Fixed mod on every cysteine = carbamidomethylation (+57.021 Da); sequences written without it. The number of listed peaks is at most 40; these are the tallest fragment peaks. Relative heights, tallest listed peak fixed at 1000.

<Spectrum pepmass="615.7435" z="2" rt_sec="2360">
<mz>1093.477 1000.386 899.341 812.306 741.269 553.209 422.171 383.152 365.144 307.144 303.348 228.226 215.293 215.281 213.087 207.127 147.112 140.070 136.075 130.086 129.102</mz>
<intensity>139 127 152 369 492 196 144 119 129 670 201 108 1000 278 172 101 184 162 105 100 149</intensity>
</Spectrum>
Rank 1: ETTSAGMMDCK
How sure: high
Mods: only the fixed ones
Formula: C46H79N13O20S3
Cleavages seen: 8 of 10
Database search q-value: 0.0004
Measured neutral mass: 1229.472 Da
Order not shown by the fragments: E1-T2, G6-M7
Fragment matches: 147.11 -> y1+; 307.14 -> y2+; 422.17 -> y3+; 553.21 -> y4+; 741.27 -> y6+; 812.31 -> y7+; 899.34 -> y8+; 1000.39 -> y9+; 129.10 -> y1-H2O+; 130.09 -> y1-NH3+; 213.09 -> b2-H2O+

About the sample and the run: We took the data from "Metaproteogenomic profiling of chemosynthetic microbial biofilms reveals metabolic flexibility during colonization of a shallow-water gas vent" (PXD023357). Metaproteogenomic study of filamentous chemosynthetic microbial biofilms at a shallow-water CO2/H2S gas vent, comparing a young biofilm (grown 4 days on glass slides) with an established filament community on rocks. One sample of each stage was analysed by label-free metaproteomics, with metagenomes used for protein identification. Sample details: organism: microbial mat metagenome (Epsilon- and Gammaproteobacteria); material: filamentous microbial biofilm; setting: shallow-water marine gas vent, about 3 m depth; extract: total protein, Laemmli buffer and urea, in-gel trypsin digest; method: label-free nanoLC-MS/MS, C18, Q Exactive HF, data-dependent acquisition. Digestion of the proteins employed trypsin.